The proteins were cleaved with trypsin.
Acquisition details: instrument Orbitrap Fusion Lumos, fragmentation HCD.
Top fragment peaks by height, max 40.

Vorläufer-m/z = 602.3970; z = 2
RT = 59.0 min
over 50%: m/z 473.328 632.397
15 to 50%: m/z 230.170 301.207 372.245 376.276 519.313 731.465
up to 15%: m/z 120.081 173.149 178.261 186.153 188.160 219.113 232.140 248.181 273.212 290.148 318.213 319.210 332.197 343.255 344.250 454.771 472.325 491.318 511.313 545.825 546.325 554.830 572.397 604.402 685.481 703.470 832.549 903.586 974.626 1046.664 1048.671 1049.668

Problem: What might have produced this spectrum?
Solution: [TMT6plex]-AAFLVPK[TMT6plex] [99%]

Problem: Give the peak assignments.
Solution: y1+ (376.276) | y2+ (473.328) | y3+ (572.397) | y4+ (685.481) | y5+ (832.549) | y6+ (903.586) | b1+ (301.207) | b2+ (372.245) | b3+ (519.313) | b4+ (632.397) | b5+ (731.465) | a1+ (273.212) | a2+ (344.250) | a3+ (491.318) | a4+ (604.402) | a5+ (703.470) | internal AF (219.113) | internal AFL (332.197) | immonium F (120.081) | whole tag (230.170)

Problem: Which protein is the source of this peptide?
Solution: RAB3 GTPase activating protein subunit 2 (Rab3gap2, A0A8C2LGW3), residues 96 to 102; the same sequence is also encoded elsewhere (other genes: 2).

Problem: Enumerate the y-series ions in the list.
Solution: y1, y2, y3, y4, y5 and y6.